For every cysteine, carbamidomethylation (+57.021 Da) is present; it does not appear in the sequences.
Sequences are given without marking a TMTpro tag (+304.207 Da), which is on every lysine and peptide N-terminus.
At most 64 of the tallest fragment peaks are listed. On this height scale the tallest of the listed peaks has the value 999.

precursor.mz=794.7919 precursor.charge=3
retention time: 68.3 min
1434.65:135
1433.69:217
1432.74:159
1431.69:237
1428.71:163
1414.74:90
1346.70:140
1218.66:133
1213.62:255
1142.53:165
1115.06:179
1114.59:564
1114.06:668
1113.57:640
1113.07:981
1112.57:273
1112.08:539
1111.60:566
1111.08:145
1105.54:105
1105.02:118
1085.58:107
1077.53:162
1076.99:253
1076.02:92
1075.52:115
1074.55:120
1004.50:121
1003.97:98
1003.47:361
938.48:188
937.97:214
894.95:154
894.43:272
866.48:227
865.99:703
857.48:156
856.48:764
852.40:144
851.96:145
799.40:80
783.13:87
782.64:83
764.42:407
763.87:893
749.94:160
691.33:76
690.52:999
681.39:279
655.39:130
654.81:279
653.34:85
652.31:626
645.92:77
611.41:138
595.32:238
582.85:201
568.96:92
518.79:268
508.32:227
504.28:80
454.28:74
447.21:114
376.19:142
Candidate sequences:
1) AKVEGAGSAFGFGSGK (prob. 0.99)
Modifications: only the fixed ones | Monoisotopic mass: 2381.3525 Da | Precursor error: +0.6 ppm | Explained intensity: 45% | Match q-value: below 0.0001 | From protein: N5-carboxyaminoimidazole ribonucleotide mutase (purE, A0A291Q971) | Protein positions: 153-168 | Organism: Streptomyces formicae | Measured neutral mass: 2381.354 Da
Peaks accounted for: b9^2+ at 690.52 | b10^2+ at 763.87 | y6 at 856.48 | b12^2+ at 865.99 | y4 at 652.31 | y7 at 1003.47 | b9-H2O^2+ at 681.39 | b8^2+ at 654.81 | b13^2+ at 894.43 | b4^2+ at 518.79 | y3 at 595.32 | y2 at 508.32 | b14^2+ at 937.97 | b6^2+ at 582.85 | y6 13C at 857.48 | b1 at 376.19 | y12 at 1346.70 | b7^2+ at 611.41 | y10 at 1218.66 | y8 at 1074.55 | y15^2+ at 1003.97 | y4 13C at 653.34 | y5 at 799.40 | b3^2+ at 454.28

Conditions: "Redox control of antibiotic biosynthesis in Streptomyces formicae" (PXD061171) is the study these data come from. The origin of the sample is Streptomyces formicae. The sample: material: whole-cell biomass; medium: SFM agar; time: 5 days growth. Proteolytic enzyme: trypsin. Run on Orbitrap Eclipse, fragmented with CID. Expect fragment mass errors of up to 0.5 m/z.